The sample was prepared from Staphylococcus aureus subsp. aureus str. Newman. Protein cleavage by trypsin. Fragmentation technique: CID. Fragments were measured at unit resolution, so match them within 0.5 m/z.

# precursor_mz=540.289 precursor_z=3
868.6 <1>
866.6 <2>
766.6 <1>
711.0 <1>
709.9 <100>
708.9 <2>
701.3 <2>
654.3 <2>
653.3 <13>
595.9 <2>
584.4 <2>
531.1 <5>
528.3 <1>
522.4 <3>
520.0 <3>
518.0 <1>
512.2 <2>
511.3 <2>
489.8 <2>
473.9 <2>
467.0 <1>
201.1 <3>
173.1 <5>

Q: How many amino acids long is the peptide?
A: It contains 14 residues.

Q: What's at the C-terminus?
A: The residue is lysine (K).

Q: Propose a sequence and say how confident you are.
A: SLLDEESK[Label:13C(6)15N(2)]QEISPK[Label:13C(6)15N(2)]
Estimated probability: 99%

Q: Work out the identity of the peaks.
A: 173.1 -> a2, 201.1 -> b2, 520.0 -> b9 2+, 522.4 -> y9-H2O 2+, 531.1 -> y9 2+, 595.9 -> y10 2+, 653.3 -> y11 2+, 709.9 -> y12 2+

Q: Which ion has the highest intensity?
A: m/z 709.9 represents y12 2+, namely the last 12 residues (LDEESKQEISPK), charge 2+.

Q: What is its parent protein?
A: ATP-dependent protease ATPase subunit HslU (hslU, A6QGF4), residues 42 to 55.

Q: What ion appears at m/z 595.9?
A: m/z 595.9 is assigned as y10 2+, that is, the last 10 residues (EESKQEISPK), charge 2+.